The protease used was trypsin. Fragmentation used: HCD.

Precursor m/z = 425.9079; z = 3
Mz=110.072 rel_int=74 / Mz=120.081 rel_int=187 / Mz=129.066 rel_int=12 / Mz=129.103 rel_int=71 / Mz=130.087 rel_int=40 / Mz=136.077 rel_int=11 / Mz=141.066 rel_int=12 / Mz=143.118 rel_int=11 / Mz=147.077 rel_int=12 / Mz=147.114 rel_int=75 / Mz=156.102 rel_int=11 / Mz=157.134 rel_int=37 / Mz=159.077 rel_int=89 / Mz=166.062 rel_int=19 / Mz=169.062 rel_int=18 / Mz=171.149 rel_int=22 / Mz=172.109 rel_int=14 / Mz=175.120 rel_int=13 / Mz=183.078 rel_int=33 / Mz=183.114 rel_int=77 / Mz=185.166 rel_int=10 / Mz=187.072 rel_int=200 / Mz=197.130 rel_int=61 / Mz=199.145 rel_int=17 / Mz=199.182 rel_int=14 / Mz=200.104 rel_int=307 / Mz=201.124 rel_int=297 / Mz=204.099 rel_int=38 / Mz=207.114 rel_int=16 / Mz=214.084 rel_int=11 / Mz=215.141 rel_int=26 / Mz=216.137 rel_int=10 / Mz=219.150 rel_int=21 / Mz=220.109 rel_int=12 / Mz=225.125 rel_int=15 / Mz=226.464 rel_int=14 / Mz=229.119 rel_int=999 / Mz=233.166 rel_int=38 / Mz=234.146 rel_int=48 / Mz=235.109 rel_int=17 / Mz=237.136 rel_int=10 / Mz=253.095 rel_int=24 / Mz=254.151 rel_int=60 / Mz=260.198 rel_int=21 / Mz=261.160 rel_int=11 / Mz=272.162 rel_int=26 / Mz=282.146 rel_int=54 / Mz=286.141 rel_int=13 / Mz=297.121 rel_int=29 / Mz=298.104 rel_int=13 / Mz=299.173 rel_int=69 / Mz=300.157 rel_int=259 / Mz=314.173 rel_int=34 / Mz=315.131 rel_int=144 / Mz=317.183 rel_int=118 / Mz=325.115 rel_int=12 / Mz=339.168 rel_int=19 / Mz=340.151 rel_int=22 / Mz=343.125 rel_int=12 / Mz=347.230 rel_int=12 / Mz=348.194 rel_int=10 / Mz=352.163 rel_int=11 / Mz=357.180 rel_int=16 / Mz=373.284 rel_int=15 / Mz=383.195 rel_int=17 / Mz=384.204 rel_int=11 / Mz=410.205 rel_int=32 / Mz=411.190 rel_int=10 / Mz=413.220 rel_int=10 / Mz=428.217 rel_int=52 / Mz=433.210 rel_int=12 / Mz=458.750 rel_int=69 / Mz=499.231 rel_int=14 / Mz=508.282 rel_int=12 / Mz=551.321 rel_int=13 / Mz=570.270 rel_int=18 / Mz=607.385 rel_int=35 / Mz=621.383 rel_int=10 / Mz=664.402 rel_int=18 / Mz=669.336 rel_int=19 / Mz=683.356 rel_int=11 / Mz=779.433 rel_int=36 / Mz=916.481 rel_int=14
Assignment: LFVHDLGFLSK (90%)
Mods: none; Error: -0.3 ppm; Residues the ladder does not order: L1-F2, G7-F8
What each peak is:
* 110.07 = imm. H
* 120.08 = imm. F
* 129.10 = y1-H2O
* 130.09 = y1-NH3
* 147.11 = y1
* 216.14 = y2-H2O
* 233.17 = a2
* 234.15 = y2
* 261.16 = b2
* 347.23 = y3
* 458.75 = y8^2
* 508.28 = y9^2
* 551.32 = y5
* 664.40 = y6
* 779.43 = y7
* 916.48 = y8